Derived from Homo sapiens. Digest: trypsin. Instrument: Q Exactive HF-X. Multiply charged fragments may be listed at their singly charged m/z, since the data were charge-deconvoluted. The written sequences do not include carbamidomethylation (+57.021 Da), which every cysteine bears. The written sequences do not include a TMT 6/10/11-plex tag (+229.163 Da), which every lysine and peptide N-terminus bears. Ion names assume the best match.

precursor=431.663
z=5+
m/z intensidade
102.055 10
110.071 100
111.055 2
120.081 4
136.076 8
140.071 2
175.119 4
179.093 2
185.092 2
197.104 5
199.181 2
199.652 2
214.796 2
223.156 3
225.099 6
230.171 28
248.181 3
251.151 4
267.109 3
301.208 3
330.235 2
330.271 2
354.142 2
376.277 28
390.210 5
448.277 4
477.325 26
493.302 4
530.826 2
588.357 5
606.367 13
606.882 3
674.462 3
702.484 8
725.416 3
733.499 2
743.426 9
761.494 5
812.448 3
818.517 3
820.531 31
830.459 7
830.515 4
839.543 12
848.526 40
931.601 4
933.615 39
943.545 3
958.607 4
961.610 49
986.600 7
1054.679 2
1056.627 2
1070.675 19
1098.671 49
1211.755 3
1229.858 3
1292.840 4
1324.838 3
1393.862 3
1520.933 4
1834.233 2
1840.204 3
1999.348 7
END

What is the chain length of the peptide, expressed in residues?
It contains 13 residues.

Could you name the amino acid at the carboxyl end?
Lysine, symbol K.

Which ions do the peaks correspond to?
102.06: imm. E, 110.07: imm. H, 197.10: internal SH-CO, 223.16: internal LH-CO, 225.10: internal SH, 230.17: whole tag, 251.15: internal LH, 267.11: internal HE, 354.14: internal SHE, 376.28: y1+, 477.33: y2+, 588.36: y3-H2O+, 606.37: y3+, 674.46: b2+, 725.42: y4-H2O+, 733.50: a3+, 743.43: y4+, 761.49: b3+, 812.45: y5-H2O+, 820.53: a4+, 830.46: y5+, 830.52: b4-H2O+, 848.53: b4+, 933.62: a5+, 943.55: y6+, 961.61: b5+, 1056.63: y7+, 1070.68: a6+, 1098.67: b6+, 1211.76: b7+, 1324.84: b8+, 1393.86: b9-H2O+

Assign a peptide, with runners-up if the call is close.
SKSSLHLLSHETK
Assignment confidence: 99%

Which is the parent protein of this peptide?
Centrosomal protein 43 (CEP43, O95684), residues 213 to 225.